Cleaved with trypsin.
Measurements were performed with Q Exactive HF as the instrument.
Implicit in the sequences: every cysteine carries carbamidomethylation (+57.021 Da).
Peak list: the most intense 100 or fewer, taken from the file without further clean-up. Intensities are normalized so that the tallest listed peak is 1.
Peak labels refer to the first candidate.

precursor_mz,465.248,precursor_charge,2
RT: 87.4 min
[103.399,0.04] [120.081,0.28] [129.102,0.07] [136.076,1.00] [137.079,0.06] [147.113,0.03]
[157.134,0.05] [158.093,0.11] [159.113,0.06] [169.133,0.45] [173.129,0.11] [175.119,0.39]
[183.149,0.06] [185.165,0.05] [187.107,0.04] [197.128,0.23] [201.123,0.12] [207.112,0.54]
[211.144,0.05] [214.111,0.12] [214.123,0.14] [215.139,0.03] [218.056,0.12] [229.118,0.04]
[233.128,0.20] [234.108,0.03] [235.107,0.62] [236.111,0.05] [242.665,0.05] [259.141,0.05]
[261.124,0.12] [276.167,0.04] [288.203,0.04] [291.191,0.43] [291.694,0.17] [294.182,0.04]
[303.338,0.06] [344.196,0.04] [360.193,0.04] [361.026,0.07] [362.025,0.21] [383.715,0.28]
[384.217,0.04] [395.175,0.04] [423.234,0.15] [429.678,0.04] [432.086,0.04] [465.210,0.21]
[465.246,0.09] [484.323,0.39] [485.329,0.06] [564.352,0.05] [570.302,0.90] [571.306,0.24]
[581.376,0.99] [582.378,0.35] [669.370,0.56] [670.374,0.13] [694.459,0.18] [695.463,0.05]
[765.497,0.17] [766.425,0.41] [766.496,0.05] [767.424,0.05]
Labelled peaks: 175.12 [y1], 276.17 [y2], 423.23 [y3], 570.30 [y4], 669.37 [y5], 766.43 [y6], 383.72 [y6 2+], 261.12 [b2], 360.19 [b3], 158.09 [y1-NH3], 259.14 [y2-NH3], 233.13 [a2], 465.25 [precursor 2+], 169.13 [internal-PV-CO], 197.13 [internal-PV], 344.20 [internal-PVF], 120.08 [immonium F], 136.08 [immonium Y], 137.08 [immonium Y M+1], 384.22 [y6 2+ M+1], 571.31 [y4 M+1], 670.37 [y5 M+1], 767.42 [y6 M+1]
Candidate peptides:
- YPVFFTR - secure
Modifications: none
Chemical formula: C47H64N10O10
Calculated mass: 928.4807 Da
Matched intensity: 49%
Bond coverage: 6 of 6
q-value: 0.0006
Measured neutral mass: 928.481 Da
Peptide ends: one end was not made by the enzyme
Order taken from the database: none